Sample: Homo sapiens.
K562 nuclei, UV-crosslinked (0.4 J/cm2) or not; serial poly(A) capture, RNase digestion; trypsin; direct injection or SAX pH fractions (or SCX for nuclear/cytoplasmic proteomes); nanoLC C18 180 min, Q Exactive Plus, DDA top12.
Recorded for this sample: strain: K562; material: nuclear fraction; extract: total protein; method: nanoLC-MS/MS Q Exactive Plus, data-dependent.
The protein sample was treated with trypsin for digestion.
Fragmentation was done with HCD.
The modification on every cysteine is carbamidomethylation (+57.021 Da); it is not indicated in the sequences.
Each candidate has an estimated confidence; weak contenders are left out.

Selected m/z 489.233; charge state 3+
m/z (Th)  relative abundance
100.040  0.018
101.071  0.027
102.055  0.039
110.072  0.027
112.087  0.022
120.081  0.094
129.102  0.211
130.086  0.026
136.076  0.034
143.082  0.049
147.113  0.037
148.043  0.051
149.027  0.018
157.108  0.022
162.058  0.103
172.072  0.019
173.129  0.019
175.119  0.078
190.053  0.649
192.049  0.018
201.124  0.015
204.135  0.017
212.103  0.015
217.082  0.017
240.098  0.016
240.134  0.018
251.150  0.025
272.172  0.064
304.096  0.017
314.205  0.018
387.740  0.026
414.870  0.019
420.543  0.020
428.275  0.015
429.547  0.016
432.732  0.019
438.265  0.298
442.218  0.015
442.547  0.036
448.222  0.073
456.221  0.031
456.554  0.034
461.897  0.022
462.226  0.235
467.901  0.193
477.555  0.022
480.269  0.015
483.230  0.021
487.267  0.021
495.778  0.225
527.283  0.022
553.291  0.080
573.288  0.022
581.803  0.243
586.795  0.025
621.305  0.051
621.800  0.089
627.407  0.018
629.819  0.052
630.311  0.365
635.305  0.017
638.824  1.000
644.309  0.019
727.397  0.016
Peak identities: 175.119 y1, 272.172 y2, 428.275 y3, 627.407 y5, 314.205 y5++, 387.740 y6++, 438.265 y7++, 495.778 y8++, 553.291 y9++, 581.803 y10++, 638.824 y11++, 190.053 b1, 304.096 b2, 157.108 y1-H2O, 487.267 y8-NH3++, 573.288 y10-NH3++, 629.819 y11-H2O++, 630.311 y11-NH3++, 240.098 b2-CH4SO, 162.058 a1, 467.901 p-CH4SO+++, 483.230 p-H2O+++, 172.072 int. NG, 217.082 int. DT, 112.087 imm R-NH3, 120.081 imm F
Candidates: {"[Acetyl]-M[Oxidation]NGDDTFAKRPR": "firm, 99%"}
Molecular formula: C60H96N20O21S; Monoisotopic mass: 1464.6780 Da; Protein match: Protein SSX1 (SSX1, Q16384); Taxon: Homo sapiens; Measured neutral mass: 1464.677 Da; Stretches of unproven order: A8-K9